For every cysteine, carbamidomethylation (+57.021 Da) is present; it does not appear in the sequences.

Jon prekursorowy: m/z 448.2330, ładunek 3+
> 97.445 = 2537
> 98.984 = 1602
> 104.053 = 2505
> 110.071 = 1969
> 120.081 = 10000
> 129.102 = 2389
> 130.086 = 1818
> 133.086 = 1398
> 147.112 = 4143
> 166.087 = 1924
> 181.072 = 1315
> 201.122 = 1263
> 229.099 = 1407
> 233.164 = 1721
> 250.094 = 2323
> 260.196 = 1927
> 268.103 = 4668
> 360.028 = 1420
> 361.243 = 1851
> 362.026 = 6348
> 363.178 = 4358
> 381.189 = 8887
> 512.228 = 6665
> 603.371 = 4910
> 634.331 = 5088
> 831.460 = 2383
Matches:
1. (carb)-HSLMPMLETLK 90%
Neutral mass: 1341.677 Da
Residues the ladder does not order: P5-M6, L7-E8
Peak annotations:
104.05 immonium M
110.07 immonium H
129.10 y1-H2O+
130.09 y1-NH3+
147.11 y1+
181.07 b1+
201.12 int SL
229.10 int MP
250.09 b2-H2O+
260.20 y2+
268.10 b2+
361.24 y3+
363.18 b3-H2O+
381.19 b3+
512.23 b4+
603.37 y5+
831.46 y7+

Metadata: The proteins underwent trypsin digestion. Run on Q Exactive Plus.